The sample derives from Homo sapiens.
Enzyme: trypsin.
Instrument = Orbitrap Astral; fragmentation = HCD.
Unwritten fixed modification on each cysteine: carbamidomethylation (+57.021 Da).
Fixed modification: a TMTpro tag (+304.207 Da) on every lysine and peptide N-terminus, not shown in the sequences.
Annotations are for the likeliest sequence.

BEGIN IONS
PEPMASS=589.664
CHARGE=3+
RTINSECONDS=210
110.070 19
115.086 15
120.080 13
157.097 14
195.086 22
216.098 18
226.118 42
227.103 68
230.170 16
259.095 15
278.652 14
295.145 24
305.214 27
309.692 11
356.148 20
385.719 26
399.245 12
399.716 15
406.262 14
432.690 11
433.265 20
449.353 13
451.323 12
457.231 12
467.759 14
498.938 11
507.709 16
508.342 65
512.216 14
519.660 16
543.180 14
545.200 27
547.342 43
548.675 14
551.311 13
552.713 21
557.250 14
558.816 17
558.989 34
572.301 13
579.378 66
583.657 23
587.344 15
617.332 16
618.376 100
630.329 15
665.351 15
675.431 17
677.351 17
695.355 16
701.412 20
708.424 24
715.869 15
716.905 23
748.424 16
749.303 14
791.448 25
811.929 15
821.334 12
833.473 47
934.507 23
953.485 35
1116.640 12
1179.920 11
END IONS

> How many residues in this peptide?
11 residues in total.

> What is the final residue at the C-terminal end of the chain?
Lysine, symbol K.

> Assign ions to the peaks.
305.214 is cleaved tag; 356.148 is internal PEE; 406.262 is a1; 451.323 is y1; 467.759 is y6++; 508.342 is y2; 547.342 is b2; 579.378 is y3; 583.657 is p-H2O+++; 618.376 is b3; 701.412 is b4-H2O; 708.424 is y4; 833.473 is b5; 934.507 is y6

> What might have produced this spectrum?
  EIATNPEEAGK (0.99)

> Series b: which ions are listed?
b2, b3 and b5.